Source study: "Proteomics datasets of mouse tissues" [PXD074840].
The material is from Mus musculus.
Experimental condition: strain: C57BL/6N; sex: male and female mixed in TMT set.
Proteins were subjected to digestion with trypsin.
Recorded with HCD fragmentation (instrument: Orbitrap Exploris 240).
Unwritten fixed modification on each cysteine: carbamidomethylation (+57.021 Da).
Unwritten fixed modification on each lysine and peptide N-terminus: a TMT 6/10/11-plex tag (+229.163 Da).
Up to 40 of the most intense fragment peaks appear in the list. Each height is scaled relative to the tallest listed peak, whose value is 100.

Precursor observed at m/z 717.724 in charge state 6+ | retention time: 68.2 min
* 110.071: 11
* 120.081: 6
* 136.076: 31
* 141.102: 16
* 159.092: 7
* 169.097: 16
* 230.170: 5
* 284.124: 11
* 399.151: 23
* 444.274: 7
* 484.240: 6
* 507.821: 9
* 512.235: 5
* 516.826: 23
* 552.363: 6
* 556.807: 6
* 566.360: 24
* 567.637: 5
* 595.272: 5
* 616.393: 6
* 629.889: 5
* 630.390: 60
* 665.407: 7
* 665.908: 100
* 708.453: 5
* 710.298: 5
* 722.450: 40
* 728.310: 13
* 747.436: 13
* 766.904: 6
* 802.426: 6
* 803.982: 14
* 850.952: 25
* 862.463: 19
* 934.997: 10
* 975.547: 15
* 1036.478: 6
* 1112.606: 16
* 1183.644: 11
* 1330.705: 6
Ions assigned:
| m/z | ion |
|---|---|
| 747.436 | y7 |
| 862.463 | y8 +D |
| 975.547 | y9 +L |
| 1112.606 | y10 +H |
| 556.807 | y10++ |
| 1183.644 | y11 +A |
| 1330.705 | y12 +F |
| 766.904 | y14++ +TT |
| 802.426 | y15++ +A |
| 850.952 | y16++ +P |
| 567.637 | y16+++ |
| 934.997 | y18++ +PA |
| 516.826 | b6++ |
| 566.360 | b7++ +V |
| 630.390 | b8++ +Q |
| 665.908 | b9++ +A |
| 722.450 | b10++ +I |
| 803.982 | b11++ +Y |
| 507.821 | b6-H2O++ |
| 141.102 | internal-PA-CO |
| 169.097 | internal-PA |
| 284.124 | internal-PAD |
| 399.151 | internal-PADD |
| 512.235 | internal-PADDL |
| 110.071 | H immonium |
| 120.081 | F immonium |
| 136.076 | Y immonium |
| 230.170 | cleaved tag |
What it could be:
1. KGSITSVQAIYVPADDLTDPAPATTFAHLDATTVLSR	0.90
Mods: only the fixed ones
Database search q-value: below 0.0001
Organism: Mus musculus
Observed mass: 4300.300 Da